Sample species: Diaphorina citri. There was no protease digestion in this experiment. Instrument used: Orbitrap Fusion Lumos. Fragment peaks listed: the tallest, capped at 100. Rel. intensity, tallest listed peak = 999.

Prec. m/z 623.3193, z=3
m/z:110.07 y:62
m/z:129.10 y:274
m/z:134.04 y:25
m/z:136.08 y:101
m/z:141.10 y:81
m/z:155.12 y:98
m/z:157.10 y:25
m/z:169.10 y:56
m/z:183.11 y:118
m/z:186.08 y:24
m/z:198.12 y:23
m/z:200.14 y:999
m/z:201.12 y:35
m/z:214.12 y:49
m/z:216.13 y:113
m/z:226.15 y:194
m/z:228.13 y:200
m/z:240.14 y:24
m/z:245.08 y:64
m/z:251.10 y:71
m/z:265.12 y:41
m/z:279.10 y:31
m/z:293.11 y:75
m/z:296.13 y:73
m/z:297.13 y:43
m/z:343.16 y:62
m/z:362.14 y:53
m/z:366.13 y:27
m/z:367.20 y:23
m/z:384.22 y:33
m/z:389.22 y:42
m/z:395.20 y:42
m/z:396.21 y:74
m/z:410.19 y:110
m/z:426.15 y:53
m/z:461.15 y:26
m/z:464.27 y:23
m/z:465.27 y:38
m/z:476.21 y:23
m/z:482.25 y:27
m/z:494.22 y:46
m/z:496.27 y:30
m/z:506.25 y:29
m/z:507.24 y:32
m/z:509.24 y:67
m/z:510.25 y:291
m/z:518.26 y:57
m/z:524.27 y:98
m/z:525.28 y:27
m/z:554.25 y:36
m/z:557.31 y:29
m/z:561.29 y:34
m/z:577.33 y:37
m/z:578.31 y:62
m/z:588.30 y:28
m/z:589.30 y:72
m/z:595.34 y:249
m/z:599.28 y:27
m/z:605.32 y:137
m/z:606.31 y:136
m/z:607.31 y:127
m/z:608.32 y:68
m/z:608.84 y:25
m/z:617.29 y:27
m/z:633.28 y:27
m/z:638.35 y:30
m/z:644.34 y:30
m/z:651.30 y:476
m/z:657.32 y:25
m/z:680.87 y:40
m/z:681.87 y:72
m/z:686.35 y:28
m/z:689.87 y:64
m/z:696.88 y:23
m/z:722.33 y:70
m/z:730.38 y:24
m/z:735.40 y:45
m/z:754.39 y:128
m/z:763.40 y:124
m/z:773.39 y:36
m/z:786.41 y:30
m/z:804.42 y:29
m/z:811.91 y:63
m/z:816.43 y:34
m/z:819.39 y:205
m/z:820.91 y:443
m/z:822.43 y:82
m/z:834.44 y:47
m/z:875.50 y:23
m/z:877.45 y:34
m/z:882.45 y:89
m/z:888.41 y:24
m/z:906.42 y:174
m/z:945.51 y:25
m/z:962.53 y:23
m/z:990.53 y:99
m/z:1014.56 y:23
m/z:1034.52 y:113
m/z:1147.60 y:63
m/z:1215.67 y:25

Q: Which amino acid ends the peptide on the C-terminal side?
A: D, that is, aspartate.

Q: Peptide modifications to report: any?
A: No modifications to list.

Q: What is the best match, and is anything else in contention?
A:
1. NIDYSKIKSPAPKYED (prob. 0.99)

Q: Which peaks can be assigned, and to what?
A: 134.04 -> y1; 136.08 -> Y immonium; 141.10 -> internal PA-28; 169.10 -> internal PA; 198.12 -> internal SK-18; 200.14 -> a2; 216.13 -> internal SK; 226.15 -> internal PK; 228.13 -> b2; 245.08 -> y2-18; 251.10 -> internal YS; 265.12 -> internal YE-28; 279.10 -> internal DY; 293.11 -> internal YE; 343.16 -> b3; 366.13 -> internal DYS; 384.22 -> internal KSPA; 389.22 -> internal PKY; 410.19 -> y7(2+); 426.15 -> y3; 494.22 -> internal DYSK; 518.26 -> internal PKYE; 525.28 -> b9(2+); 554.25 -> y4; 557.31 -> internal PAPKY; 633.28 -> y5-18; 638.35 -> y11(2+); 651.30 -> y5; 681.87 -> y12(2+); 686.35 -> internal PAPKYE; 722.33 -> y6; 754.39 -> y13-18(2+); 763.40 -> y13(2+); 811.91 -> y14-18(2+); 816.43 -> b7-18; 819.39 -> y7; 820.91 -> y14(2+); 834.44 -> b7; 877.45 -> y15(2+); 888.41 -> y8-18; 906.42 -> y8; 945.51 -> b8-17; 962.53 -> b8; 1034.52 -> y9; 1147.60 -> y10

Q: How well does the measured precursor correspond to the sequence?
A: Error -0.1 ppm vs. calculated m/z 623.3194.